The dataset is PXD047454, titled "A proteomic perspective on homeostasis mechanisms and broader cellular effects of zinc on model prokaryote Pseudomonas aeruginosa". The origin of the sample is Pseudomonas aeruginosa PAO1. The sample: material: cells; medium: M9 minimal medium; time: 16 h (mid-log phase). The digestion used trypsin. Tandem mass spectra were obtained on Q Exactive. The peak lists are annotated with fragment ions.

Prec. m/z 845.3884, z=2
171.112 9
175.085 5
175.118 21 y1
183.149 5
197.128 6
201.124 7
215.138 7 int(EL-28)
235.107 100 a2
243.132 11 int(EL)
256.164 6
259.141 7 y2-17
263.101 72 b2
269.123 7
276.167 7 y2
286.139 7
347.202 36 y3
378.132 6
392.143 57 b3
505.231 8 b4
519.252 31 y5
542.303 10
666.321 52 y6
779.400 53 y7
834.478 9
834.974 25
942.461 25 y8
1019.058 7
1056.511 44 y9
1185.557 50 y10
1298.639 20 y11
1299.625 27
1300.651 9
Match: DFELENYLFGDATR
Confidence: firm, 99%
Modified residues: none | Chemical formula: C76H108N18O26 | Calculated monoisotopic mass: 1688.7682 Da | Share of listed intensity explained: 81% | Bonds covered: 11 of 13 | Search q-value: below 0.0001 | Protein: S-adenosylmethionine decarboxylase proenzyme (speD, Q9I5R7) | Position in protein: 222-235 | Protein's organism: Pseudomonas aeruginosa